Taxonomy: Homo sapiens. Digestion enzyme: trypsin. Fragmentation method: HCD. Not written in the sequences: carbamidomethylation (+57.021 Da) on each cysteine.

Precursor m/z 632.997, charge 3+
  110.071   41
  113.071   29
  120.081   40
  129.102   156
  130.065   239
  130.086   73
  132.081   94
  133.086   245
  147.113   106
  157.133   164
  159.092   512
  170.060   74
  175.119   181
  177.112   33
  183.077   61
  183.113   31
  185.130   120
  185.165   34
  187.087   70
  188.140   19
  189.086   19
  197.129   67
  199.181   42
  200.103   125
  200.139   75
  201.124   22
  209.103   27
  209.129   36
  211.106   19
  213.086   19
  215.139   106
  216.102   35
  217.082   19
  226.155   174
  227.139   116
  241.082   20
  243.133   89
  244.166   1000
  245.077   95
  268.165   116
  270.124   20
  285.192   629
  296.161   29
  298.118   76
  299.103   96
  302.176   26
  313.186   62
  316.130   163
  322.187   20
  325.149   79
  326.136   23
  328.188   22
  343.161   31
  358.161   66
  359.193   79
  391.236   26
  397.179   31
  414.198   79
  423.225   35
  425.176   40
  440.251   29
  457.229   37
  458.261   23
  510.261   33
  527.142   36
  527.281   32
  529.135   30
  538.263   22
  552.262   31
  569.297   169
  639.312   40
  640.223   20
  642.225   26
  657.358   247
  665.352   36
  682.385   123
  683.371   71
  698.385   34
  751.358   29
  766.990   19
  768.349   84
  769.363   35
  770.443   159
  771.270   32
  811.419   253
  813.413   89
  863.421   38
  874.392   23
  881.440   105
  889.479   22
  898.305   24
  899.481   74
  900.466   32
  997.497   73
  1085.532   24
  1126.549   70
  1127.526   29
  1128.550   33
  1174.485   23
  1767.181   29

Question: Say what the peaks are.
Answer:
y1 +K 147.113
y2 +P 244.166
y3 +D 359.193
y4 +V 458.261
y6 +AQ 657.358
y7 +I 770.443
y8 +E 899.481
b2 +[+42.0106]-AL 227.139
b9 1127.526
y1-18 129.102
y1-17 130.086
y2-18 226.155
y4-18 440.251
y5-17 569.297
b2-18 209.129
b4-18 423.225
b5-18 552.262
b6-18 665.352
int. IAQ 313.186
int. LVD 328.188
int. QVD 343.161
int. DEL 358.161
int. AQVD 414.198
int. LVDE 457.229
imm W 159.092

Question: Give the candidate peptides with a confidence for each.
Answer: [+42.0106]-ALVDELEWEIAQVDPK (confidence 90%)

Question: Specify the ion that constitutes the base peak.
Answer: m/z 244.166 is due to y2, that is, the last 2 residues (PK), charge 1+.